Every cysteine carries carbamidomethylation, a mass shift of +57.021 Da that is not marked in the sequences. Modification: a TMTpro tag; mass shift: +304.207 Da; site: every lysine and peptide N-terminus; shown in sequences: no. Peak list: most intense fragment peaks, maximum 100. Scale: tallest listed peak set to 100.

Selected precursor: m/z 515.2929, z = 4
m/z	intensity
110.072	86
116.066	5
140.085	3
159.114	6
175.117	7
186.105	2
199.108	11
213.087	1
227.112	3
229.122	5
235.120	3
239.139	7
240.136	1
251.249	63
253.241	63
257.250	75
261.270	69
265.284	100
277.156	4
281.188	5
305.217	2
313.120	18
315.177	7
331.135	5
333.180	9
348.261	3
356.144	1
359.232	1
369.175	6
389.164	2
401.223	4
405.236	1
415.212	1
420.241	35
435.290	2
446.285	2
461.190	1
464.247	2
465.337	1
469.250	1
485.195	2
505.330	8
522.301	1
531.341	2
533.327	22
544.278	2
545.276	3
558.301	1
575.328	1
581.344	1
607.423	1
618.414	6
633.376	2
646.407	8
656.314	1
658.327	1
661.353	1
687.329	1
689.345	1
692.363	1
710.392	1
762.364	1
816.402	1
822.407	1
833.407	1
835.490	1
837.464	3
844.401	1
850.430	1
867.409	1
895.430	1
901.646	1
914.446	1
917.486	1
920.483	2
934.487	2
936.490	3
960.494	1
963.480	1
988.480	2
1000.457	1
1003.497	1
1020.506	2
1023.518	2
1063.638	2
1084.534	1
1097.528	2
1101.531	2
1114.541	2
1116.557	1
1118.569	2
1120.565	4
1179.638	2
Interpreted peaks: y1 (175.117); y2 (607.423); b1 (420.241); b2 (533.327); b3 (646.407); a2 (505.330); a3 (618.414); int(PEE) (356.144); int(PEEEK) (917.486); imm(H) (110.072)
Shortlist: {"DLLHPSPEEEKR": "90%"}
Elemental formula: C78[13C]14H150N20[15N]4O28; Theoretical neutral mass: 2057.1402 Da; Precursor error: +1.1 ppm; Explained intensity: 24%; Backbone bonds with an ion: 5 of 11; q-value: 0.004; Precursor neutral mass: 2057.142 Da; Stretches of unproven order: H4-E10

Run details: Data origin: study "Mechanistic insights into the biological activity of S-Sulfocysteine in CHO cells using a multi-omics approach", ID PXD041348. The sample is from Cricetulus griseus. Experimental condition: run type: fraction series; strain: CHO-K1 GS; material: cells; extract: tryptic peptides, high pH reversed-phase fraction; fraction: fraction 2. The protein sample was treated with trypsin for digestion. What were the spectra measured on? timsTOF Pro.